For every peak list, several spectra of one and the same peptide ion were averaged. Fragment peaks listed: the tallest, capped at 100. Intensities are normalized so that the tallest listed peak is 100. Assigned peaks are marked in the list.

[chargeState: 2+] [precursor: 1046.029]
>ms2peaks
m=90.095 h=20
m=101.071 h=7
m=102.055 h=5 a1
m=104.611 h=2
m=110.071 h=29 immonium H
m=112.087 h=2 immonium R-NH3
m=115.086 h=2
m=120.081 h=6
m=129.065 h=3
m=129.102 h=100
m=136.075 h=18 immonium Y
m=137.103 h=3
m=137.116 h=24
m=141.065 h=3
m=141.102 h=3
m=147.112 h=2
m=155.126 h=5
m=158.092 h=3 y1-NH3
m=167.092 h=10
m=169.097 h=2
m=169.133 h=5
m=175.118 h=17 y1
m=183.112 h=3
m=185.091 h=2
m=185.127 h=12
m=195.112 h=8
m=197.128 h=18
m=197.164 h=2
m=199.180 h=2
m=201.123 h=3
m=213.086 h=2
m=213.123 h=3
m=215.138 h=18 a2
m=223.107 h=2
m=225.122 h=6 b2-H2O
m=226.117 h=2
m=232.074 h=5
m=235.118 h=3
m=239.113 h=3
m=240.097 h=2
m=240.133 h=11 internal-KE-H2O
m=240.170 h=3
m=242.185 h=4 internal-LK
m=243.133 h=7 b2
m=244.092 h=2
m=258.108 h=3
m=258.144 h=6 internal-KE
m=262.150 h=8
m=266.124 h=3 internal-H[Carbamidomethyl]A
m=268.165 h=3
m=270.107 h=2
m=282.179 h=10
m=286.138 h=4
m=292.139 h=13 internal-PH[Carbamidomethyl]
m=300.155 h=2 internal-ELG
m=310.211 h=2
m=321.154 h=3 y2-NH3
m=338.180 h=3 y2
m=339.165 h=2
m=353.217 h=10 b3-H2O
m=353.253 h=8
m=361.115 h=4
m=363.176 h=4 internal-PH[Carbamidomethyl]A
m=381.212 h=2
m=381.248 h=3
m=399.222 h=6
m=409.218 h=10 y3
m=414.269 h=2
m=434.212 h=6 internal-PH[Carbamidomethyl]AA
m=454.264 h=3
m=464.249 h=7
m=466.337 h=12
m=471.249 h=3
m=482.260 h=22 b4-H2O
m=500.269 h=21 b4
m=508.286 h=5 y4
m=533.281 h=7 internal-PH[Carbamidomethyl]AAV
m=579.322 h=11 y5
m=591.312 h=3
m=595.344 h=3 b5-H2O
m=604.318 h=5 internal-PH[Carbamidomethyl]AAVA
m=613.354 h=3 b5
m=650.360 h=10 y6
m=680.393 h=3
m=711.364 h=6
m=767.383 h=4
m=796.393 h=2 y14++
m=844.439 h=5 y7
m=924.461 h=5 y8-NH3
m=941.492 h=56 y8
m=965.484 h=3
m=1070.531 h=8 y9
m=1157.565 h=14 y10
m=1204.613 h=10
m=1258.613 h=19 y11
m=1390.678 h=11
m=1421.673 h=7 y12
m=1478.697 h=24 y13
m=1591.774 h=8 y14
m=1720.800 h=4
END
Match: ELKELGYTSEPH[Carbamidomethyl]AAVAYR (prob. 99%)
Calculated monoisotopic mass: 2090.0433 Da | Intensity explained: 51% | Bond coverage: 15 of 17

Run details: The sample was prepared from Escherichia coli. Method used for fragmentation: HCD.